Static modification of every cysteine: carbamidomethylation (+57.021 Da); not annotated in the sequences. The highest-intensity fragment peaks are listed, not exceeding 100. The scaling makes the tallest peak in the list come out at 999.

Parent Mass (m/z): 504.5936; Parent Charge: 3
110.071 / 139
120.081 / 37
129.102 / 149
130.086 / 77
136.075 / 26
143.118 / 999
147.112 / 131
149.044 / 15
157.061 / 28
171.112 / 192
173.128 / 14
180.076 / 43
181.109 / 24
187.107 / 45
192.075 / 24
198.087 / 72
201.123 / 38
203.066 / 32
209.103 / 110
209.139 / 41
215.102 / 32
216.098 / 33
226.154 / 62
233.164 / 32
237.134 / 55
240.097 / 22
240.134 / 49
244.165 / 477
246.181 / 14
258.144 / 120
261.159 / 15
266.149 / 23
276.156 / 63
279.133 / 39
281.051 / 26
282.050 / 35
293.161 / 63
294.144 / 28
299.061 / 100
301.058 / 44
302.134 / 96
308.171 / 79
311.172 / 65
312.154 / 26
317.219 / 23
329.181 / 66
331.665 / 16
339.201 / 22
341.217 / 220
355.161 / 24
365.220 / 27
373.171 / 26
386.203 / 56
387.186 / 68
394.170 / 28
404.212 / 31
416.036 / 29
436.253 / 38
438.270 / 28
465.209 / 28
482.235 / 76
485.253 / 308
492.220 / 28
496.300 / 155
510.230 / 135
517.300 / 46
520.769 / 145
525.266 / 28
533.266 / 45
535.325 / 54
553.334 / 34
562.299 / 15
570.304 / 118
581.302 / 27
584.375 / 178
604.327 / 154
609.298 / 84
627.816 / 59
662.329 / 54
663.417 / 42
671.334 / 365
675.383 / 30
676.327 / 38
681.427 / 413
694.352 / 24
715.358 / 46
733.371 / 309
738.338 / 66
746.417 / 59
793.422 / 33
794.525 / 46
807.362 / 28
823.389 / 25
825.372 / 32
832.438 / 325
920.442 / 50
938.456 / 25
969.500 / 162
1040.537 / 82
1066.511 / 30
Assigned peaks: 147.112 = y1, 276.156 = y2, 404.212 = y3, 517.300 = y4, 604.327 = y5, 733.371 = y6, 832.438 = y7, 969.500 = y8, 485.253 = y8²⁺, 1040.537 = y9, 520.769 = y9²⁺, 570.304 = y10²⁺, 627.816 = y11²⁺, 671.334 = y12²⁺, 171.112 = b2, 258.144 = b3, 373.171 = b4, 129.102 = y1-H2O, 130.086 = y1-NH3, 386.203 = y3-H2O, 387.186 = y3-NH3, 715.358 = y6-H2O, 240.134 = b3-H2O, 355.161 = b4-H2O, 525.266 = b6-H2O, 662.329 = b7-H2O, 331.665 = b7-H2O²⁺, 143.118 = a2, 173.128 = int(LS-CO), 181.109 = int(AH-CO), 187.107 = int(DV-CO), 201.123 = int(LS), 203.066 = int(SD), 209.103 = int(AH), 209.139 = int(HV-CO), 215.102 = int(DV), 237.134 = int(HV), 302.134 = int(SDV), 308.171 = int(VAH), 311.172 = int(SLQ-H2O), 329.181 = int(SLQ), 110.071 = H immonium
Top candidate: GLSDVAHVESLQEK
Confidence: confident
Theoretical neutral mass: 1510.7627 Da
Mass error: -2.5 ppm
Explained intensity: 59%
Bonds covered: 12 of 13
Precursor neutral mass: 1510.759 Da
Residues the ladder does not order: G1-L2

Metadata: This one is from Homo sapiens. Peptide fragmentation: HCD.